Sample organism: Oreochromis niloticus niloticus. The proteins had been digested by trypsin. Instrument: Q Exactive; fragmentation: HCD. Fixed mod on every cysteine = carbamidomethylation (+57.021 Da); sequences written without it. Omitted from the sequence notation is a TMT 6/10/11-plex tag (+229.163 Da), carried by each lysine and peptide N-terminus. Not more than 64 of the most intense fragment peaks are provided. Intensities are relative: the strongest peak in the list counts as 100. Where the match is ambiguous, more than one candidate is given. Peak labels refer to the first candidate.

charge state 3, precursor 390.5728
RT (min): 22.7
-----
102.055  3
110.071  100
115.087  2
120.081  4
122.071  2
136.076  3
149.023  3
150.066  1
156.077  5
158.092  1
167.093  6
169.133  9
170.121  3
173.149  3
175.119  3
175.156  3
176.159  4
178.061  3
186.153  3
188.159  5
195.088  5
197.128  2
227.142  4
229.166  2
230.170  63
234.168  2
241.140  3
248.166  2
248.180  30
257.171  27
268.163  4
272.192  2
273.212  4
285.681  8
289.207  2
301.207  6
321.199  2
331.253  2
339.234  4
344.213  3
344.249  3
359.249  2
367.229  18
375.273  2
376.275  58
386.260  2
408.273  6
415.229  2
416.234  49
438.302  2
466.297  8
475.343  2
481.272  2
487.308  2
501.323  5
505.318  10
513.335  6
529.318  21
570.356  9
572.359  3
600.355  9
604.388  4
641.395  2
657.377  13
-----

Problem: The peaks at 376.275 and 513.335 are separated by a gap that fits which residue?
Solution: The peaks are 137.060 apart, matching histidine (H) with residue mass 137.059.

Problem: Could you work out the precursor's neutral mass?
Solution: First m/z − 1.00728, then × 3: 1168.697 Da.

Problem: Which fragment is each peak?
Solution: {"y1 +K": 376.275, "y2 +H": 513.335, "y2^2": 257.171, "y3 +G": 570.356, "y3^2": 285.681, "y4 +A": 641.395, "y4^2": 321.199, "b1 +A": 301.207, "b2 +D": 416.234, "b3 +L": 529.318, "b4 +A": 600.355, "b5 +G": 657.377, "y1-NH3": 359.249, "a1": 273.212, "a3": 501.323, "a4": 572.359, "int(GH-CO)": 167.093, "int(GH)": 195.088, "imm(H)": 110.071, "cleaved tag": 230.170}

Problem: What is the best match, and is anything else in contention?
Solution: ADLAGHK, confident, 99%

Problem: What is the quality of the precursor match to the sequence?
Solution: By calculation the m/z is 390.5729, which means an error of -0.4 ppm.

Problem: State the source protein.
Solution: Beta-enolase (ENO3, A0A669C1U1), residues 165 to 171.

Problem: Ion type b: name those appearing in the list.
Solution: b1, b2, b3, b4 and b5.

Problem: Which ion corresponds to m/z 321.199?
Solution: m/z 321.199 is identified as y4^2, representing the last 4 residues (AGHK), charge 2+.